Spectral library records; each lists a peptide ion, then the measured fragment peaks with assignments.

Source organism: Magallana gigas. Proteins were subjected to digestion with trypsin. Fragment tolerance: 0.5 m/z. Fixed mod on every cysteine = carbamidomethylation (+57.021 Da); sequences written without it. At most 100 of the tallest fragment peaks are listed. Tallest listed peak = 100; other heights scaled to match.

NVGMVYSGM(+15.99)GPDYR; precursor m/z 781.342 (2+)
271.21  6 [b3]
276.26  4
338.27  13 [y2]
360.16  8
402.23  14 [b4]
462.31  5
473.39  7
479.34  8
484.20  15 [b5-NH3]
501.24  20 [b5]
550.31  9 [y4]
551.47  4 [y4 iso1]
580.71  7 [y10^2]
591.39  5
607.27  29 [y5]
608.32  11 [y5 iso1]
617.35  4
631.94  5
646.34  7 [b6-H2O]
647.26  21 [b6-NH3]
648.16  4 [b6-NH3 iso1]
659.45  7
664.35  11 [b6]
665.40  6 [b6 iso1]
668.39  9
673.53  5
675.02  35 [y12^2]
675.96  11
704.55  6
705.48  4
715.67  5
716.36  6
717.47  4
718.61  7
719.74  5
724.58  11 [y13^2]
725.31  4
728.41  4
729.52  10
733.50  5
734.40  13 [b7-NH3]
735.37  6 [b7-NH3 iso1]
740.64  5
745.62  5
746.53  4
749.25  17
750.13  7
751.38  13 [b7]
752.22  11
753.33  6
754.57  14
755.34  6
758.60  7
759.41  7
761.70  6
762.67  10
763.64  37
764.41  15
765.29  8
765.97  4
768.66  4
769.69  21
770.54  6
771.71  33
772.51  46 [p-H2O^2]
773.49  5
811.37  37 [y7]
812.44  24 [y7 iso1]
818.51  6
855.88  20
856.48  7
877.98  4
881.86  5
890.23  5
898.36  50 [y8]
899.43  19 [y8 iso1]
905.51  9
912.51  11
918.50  5
938.39  8 [b9-NH3]
948.11  27
955.42  16 [b9]
1012.36  5 [b10]
1018.70  4
1058.37  7
1061.39  100 [y9]
1062.46  45 [y9 iso1]
1120.33  9
1121.40  5
1126.50  9
1160.47  41 [y10]
1161.49  16 [y10 iso1]
1207.56  11 [b12-NH3]
1224.47  15 [b12]
1225.48  4 [b12 iso1]
1267.66  11
1291.61  6 [y11]
1335.59  4
1348.47  19 [y12]
1349.59  14 [y12 iso1]
Confidence: confident

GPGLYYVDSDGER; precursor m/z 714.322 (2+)
212.23  2 [b3]
280.23  3
297.25  22 [a4]
298.29  3
325.33  12 [b4]
361.25  11 [y3]
443.27  4
444.34  2
460.31  26 [a5]
461.24  3
470.22  8 [b5-H2O]
471.20  3 [b5-H2O iso1]
476.14  3 [y4]
488.26  29 [b5]
489.26  5 [b5 iso1]
521.29  2
549.36  2
559.35  2
563.22  21 [y5]
564.34  3 [y5 iso1]
591.65  2
595.36  3
596.47  3
599.43  2
604.51  4
606.43  2
609.03  3
619.99  4
621.14  3
622.25  2
623.30  6 [a6]
624.26  4
625.38  3
628.44  3
630.54  8
633.31  8 [b6-H2O]
648.04  2
651.36  23 [b6]
652.37  8 [b6 iso1]
661.38  2
665.13  2
675.22  2
676.44  3
678.23  49 [y6]
679.32  10 [y6 iso1]
682.63  3
684.62  2
685.97  9 [y12^2]
687.18  2
690.35  3
693.56  3
695.44  3
696.58  23
697.36  16
698.47  4
699.51  3
702.59  7
705.18  44 [p-H2O^2]
705.81  13
706.42  3
722.41  3 [a7]
732.42  7 [b7-H2O]
733.45  2 [b7-H2O iso1]
750.41  14 [b7]
751.46  5 [b7 iso1]
777.35  43 [y7]
778.33  15 [y7 iso1]
799.66  2
806.50  2
808.54  3
810.66  3
833.34  3
846.84  4
865.39  10 [b8]
866.40  4 [b8 iso1]
871.46  2
872.88  3
880.47  2
887.66  11
888.52  14
890.68  2
910.09  2
923.60  2
927.90  2
935.73  2
938.65  5
940.38  100 [y8]
941.38  32 [y8 iso1]
944.74  4
945.51  8
952.64  3
1067.42  9 [b10]
1068.44  5 [b10 iso1]
1103.43  89 [y9]
1104.47  42 [y9 iso1]
1168.53  2
1216.52  2 [y10]
1253.55  3 [b12]
1273.48  4 [y11]
1274.61  2 [y11 iso1]
Confidence: confident

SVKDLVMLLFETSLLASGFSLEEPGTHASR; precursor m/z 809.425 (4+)
574.26  5
642.31  5 [b6]
666.04  17 [y12^2]
676.05  5
685.62  5
694.57  74 [y13^2]
695.31  7
723.55  9
725.43  7 [y7]
729.54  6
730.54  6
731.50  5
732.64  10 [b13^2]
733.45  5
738.01  63 [y14^2]
739.11  9
740.17  13
764.74  11
766.09  8
770.80  5
771.60  9
773.51  100 [b7 or y15^2]
774.50  21
775.45  5
777.45  6
780.16  18
781.27  6
782.77  20
783.66  35
785.49  6
786.54  5
788.78  22
789.65  11
791.53  16
792.36  13
793.17  8
794.20  7
795.10  5
796.19  9
797.57  28
800.61  13
817.64  5
821.59  5
824.79  7
825.55  6
830.11  70 [y16^2]
831.11  11
845.61  43 [b15^2]
846.52  7
854.59  5
858.71  9
859.61  6
864.12  5
864.96  5
867.75  8
868.65  10
872.09  5
873.85  5
881.15  42 [b16^2]
882.26  7
886.57  41 [b8 or y17^2]
887.51  14
896.14  6
915.51  6
916.39  6
920.88  7
921.98  6
923.19  5
924.69  68 [b17^2]
925.56  11
930.11  21 [y18^2]
941.51  9
943.83  5
952.99  10 [b18^2]
953.80  8
954.62  9
958.63  5
965.54  5
966.54  5
968.73  6
980.64  21 [y19^2]
981.50  7
999.51  8 [b9]
1000.59  5 [b9 iso1]
1020.79  5
1025.26  8
1026.84  6
1036.14  10
1042.83  7
1045.08  16 [y20^2]
1046.29  5
1051.89  9
1070.08  5
1071.15  7
1101.02  6
1109.71  10
1110.52  8
1118.59  21 [y21^2 or a10]
1119.61  6
1126.58  7
Confidence: confident

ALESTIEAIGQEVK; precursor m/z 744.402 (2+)
314.28  7
341.34  6
357.27  9
375.24  11 [y3]
401.31  9
402.34  9
427.30  17
484.22  11 [b5-H2O]
486.27  6 [y4-NH3]
502.15  6 [b5]
503.26  21 [y4]
508.34  5
530.69  15
531.30  6
543.28  9 [y5-NH3]
560.25  100 [y5]
561.35  9 [y5 iso1]
579.35  9
597.33  28 [b6-H2O]
598.37  6 [b6-H2O iso1]
613.25  6
615.30  21 [b6]
642.85  31
651.34  6
652.42  16 [y12^2]
663.25  5
673.42  33 [y6]
680.59  6
684.54  5
687.60  6
692.43  6
695.04  8
699.51  7
700.64  7
704.53  7
708.50  14
709.42  8
712.25  6
713.12  5
715.46  7
716.33  7 [a7]
717.61  9
718.36  10
720.09  6
722.37  5
725.48  11
726.52  67
727.41  15
728.43  5
729.36  6
731.97  15
733.01  6
735.12  46 [p-H2O^2]
735.97  15
763.53  6
764.54  6
779.55  6
795.59  5
797.36  15 [b8-H2O]
799.64  5
815.30  27 [b8]
816.33  8 [b8 iso1]
819.45  5
830.54  5
834.84  8
844.29  7
855.53  6
857.57  10
873.45  69 [y8]
874.45  13 [y8 iso1]
881.07  7
887.89  7
897.02  8
899.73  6
900.59  8
904.40  6
910.45  35 [b9-H2O]
911.54  8 [b9-H2O iso1]
914.67  6
915.48  8
916.63  6
917.66  5
928.44  51 [b9]
929.56  15 [b9 iso1]
963.65  16
964.56  7
967.59  7
985.29  21
986.49  39 [y9]
1060.56  67
1061.54  37
1062.51  9
1087.46  7 [y10]
1113.52  16 [b11]
1129.43  6
1174.47  12 [y11]
1242.62  8 [b12]
1303.60  6 [y12]
1341.65  35 [b13]
1342.61  22 [b13 iso1]
Confidence: confident